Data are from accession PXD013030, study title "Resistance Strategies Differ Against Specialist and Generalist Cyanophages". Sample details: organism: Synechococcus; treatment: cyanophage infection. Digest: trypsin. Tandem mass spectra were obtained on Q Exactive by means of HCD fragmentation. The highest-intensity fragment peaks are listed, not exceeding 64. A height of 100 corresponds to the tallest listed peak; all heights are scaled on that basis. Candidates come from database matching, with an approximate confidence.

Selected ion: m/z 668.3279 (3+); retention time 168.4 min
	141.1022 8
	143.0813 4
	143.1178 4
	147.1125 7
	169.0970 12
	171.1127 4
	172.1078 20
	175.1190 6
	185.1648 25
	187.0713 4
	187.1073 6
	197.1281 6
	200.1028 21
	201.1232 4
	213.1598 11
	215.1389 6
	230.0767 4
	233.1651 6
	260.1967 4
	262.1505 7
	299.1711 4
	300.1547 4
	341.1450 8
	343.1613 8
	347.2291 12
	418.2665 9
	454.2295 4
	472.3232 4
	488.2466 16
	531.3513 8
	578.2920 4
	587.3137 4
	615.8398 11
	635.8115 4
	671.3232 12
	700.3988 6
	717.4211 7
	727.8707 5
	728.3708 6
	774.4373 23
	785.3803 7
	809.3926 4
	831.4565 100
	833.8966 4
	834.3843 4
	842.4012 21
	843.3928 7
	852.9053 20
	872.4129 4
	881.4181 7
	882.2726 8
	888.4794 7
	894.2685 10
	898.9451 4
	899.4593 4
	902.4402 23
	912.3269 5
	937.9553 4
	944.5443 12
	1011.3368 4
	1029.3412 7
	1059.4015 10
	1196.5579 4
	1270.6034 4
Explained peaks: b3-H2O 2+ at 141.1022 | internal AV-CO at 143.1178 | y1 at 147.1125 | internal VS-H2O at 169.0970 | internal AV at 171.1127 | internal GE at 187.0713 | internal VS at 187.1073 | y4-NH3 2+ at 201.1232 | y2 at 260.1967 | internal GEL at 300.1547 | y3 at 347.2291 | y4 at 418.2665 | y5 at 531.3513 | y7-NH3 at 700.3988 | y7 at 717.4211 | y8 at 774.4373 | y9 at 831.4565 | y18 2+ at 852.9053 | b19 2+ at 872.4129 | y19 2+ at 902.4402 | y20 2+ at 937.9553 | y10 at 944.5443
Candidates: {"KAVSADSSGAFIGGGELASLK with a calcium ion in place of two protons (+37.947 Da); the site is not settled": "90%"}